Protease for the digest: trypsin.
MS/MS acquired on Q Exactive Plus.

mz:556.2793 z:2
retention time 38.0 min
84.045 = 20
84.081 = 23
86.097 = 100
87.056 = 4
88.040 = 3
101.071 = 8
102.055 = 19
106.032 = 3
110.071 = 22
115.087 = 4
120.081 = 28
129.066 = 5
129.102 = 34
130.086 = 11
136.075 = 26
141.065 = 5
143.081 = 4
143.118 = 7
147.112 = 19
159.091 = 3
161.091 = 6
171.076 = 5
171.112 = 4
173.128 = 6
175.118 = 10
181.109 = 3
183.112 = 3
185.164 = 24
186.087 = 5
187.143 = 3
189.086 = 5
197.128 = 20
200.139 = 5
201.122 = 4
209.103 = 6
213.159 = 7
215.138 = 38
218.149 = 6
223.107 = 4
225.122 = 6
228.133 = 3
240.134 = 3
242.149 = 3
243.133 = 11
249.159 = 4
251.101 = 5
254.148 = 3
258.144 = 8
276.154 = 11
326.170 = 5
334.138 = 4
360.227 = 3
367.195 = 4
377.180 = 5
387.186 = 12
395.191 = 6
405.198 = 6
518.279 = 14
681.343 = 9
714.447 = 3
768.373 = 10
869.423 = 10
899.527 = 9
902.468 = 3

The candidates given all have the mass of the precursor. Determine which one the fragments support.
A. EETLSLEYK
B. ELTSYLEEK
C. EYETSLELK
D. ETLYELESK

ELTSYLEEK, listed as B. Series b and y, matched ions: 1 for A, 8 for B, 1 for C and 2 for D.

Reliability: confident, 99%
Explained peaks: 84.045 imm. E-H2O | 84.081 imm. K-NH3 | 86.097 imm. L/I | 102.055 a1 | 129.102 y1-H2O | 130.086 y1-NH3 | 136.075 imm. Y | 147.112 y1 | 161.091 int TS-CO | 171.076 int TS-H2O | 189.086 int TS | 215.138 a2 | 223.107 int SY-CO | 225.122 b2-H2O | 243.133 b2 | 251.101 int SY | 258.144 y2-H2O | 276.154 y2 | 326.170 b3-H2O | 387.186 y3-H2O | 405.198 y3 | 518.279 y4 | 681.343 y5 | 768.373 y6 | 869.423 y7